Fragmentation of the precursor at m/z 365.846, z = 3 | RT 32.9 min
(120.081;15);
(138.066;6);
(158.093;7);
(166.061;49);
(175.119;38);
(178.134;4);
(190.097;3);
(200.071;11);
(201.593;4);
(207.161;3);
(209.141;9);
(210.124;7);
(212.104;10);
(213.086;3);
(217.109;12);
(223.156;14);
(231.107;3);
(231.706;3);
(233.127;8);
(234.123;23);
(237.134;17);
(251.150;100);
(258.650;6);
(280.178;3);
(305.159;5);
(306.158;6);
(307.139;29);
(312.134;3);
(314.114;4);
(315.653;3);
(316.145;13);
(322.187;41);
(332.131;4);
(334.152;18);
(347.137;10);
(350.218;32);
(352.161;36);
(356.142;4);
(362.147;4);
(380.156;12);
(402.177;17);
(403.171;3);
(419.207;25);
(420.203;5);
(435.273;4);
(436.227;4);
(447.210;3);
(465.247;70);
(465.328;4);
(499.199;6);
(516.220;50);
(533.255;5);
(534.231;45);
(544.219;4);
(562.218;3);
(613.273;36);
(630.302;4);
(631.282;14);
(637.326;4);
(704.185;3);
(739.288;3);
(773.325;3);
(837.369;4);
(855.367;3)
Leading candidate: IHVDPDN[-17.0265]FR
Estimated probability: 55%
Runners-up: LHVDPDN[-17.0265]FR, probability 15%; other, probability 30%
Leucine and isoleucine cannot be told apart here.
Observed mass: 1094.516 Da
Fragment ions under the best match:
120.081 → imm F
158.093 → y1-NH3
175.119 → y1
201.593 → y3-NH3++
209.141 → int HV-CO
213.086 → int DP
223.156 → a2
233.127 → b4++
237.134 → int HV
251.150 → b2
305.159 → y2-NH3
307.139 → y5-H2O++
316.145 → y5++
322.187 → y2
350.218 → b3
352.161 → int HVD
402.177 → y3-NH3
419.207 → y3
465.247 → b4
516.220 → y4-H2O
534.231 → y4
613.273 → y5-H2O
631.282 → y5

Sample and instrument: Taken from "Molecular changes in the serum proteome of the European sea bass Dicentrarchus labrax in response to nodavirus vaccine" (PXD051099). Sample organism: Dicentrarchus labrax. Sample conditions: material: blood serum. Proteins were cut into peptides with trypsin. Measured on Orbitrap Exploris 480.